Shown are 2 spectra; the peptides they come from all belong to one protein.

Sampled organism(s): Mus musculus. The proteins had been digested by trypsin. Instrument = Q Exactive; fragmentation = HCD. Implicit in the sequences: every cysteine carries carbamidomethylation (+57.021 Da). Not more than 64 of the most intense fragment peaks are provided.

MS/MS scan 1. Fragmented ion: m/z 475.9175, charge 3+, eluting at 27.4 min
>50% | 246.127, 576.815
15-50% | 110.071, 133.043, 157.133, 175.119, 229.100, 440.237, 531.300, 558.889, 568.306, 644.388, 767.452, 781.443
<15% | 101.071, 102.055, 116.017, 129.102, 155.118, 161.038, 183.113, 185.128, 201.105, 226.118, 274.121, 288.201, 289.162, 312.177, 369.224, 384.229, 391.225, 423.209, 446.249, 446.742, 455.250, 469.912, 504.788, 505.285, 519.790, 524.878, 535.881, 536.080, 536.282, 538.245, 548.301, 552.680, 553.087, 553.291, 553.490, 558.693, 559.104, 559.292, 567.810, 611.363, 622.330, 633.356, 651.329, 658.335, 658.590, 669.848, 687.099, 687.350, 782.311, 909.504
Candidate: CLGSVQHLK[GG]NR (0.99)
Fragment ions:
  101.071 immonium Q
  110.071 immonium H
  133.043 a1
  175.119 y1
  246.127 a2
  274.121 b2
  289.162 y2
  391.225 y5++
  446.742 y6-NH3++
  455.250 y6++
  469.912 prec-H2O+++
  504.788 y7++
  505.285 y7++ M+1
  531.300 y3
  548.301 y8++
  567.810 y9-H2O++
  568.306 y9-NH3++
  576.815 y9++
  633.356 y10++
  644.388 y4
  781.443 y5
  909.504 y6

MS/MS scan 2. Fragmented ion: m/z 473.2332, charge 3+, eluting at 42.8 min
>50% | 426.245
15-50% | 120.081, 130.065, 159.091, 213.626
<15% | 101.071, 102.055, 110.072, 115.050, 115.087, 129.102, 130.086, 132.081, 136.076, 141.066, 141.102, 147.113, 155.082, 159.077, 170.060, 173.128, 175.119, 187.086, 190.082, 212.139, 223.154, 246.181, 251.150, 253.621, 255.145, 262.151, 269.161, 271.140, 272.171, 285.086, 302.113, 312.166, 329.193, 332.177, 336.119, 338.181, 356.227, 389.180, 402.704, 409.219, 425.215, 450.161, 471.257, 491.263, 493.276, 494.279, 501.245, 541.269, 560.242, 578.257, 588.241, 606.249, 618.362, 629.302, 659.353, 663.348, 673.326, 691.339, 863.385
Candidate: IK[GG]DGYWDPGPR (0.99)
Fragment ions:
  136.076 immonium Y
  155.082 internal PG
  159.091 immonium W
  175.119 y1
  213.626 y4++
  255.145 y2-NH3
  271.140 y5++
  272.171 y2
  302.113 internal WD
  312.166 y3-NH3
  329.193 y3
  336.119 internal DGY
  356.227 b2
  409.219 y4-NH3
  426.245 y4
  471.257 b3
  541.269 y5
  578.257 internal K[GG]DGY
  663.348 a5
  673.326 b5-H2O
  691.339 b5

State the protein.
Phospholipid-transporting ATPase ABCA1 (Abca1, P41233).